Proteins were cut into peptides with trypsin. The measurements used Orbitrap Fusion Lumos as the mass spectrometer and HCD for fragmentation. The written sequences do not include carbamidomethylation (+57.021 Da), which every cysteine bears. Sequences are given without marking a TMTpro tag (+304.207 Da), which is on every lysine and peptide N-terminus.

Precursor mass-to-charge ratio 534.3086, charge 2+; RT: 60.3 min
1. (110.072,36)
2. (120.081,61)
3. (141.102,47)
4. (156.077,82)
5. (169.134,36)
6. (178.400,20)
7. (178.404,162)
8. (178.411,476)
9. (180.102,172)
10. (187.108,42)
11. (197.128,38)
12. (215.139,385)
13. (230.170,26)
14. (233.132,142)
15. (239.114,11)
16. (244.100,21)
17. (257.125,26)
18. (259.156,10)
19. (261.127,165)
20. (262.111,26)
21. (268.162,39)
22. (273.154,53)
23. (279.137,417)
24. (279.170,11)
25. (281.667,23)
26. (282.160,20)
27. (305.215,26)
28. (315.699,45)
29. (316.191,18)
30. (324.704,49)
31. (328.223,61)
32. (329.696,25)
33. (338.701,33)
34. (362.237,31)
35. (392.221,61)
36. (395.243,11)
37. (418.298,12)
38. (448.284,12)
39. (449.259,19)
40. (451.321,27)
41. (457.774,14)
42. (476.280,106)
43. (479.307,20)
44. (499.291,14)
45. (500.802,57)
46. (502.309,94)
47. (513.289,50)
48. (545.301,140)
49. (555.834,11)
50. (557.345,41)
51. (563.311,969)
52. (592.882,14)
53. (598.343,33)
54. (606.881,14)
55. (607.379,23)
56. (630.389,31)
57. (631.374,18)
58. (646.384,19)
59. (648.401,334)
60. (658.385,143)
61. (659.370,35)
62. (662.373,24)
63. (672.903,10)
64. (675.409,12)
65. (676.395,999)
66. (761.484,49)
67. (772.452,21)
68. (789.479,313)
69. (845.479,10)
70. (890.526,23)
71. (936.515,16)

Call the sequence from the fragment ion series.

From precursor m/z 534.3086 and charge 2+, the neutral mass comes to 1066.603 Da.

The b series goes from the N-terminus, and its starting value is a proton (1.007):
b1 362.237: +361.230 = G with the terminal +304.21
b2 476.280: +114.043 = N
b3 563.311: +87.031 = S
b4 676.395: +113.084 = L/I
b5 789.479: +113.084 = L/I
b6 936.515: +147.036 = M(+15.99)
Beyond the last b ion, up to the whole peptide (MH+, less water): 113.08 = L/I

This spectrum was matched to GNSIIM(+15.99)L, which has a computed mass of 1066.602 Da. Telling L from I takes more than these masses.

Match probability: 99%
Peak annotations:
215.139,y2-CH4SO
261.127,y2-H2O
279.137,y2
305.215,whole tag
328.223,y3-CH4SO
362.237,b1
392.221,y3
448.284,a2
476.280,b2
502.309,prec-CH4SO²⁺
545.301,b3-H2O
563.311,b3
648.401,a4
658.385,b4-H2O
659.370,b4-NH3
676.395,b4
761.484,a5
772.452,b5-NH3
789.479,b5
936.515,b6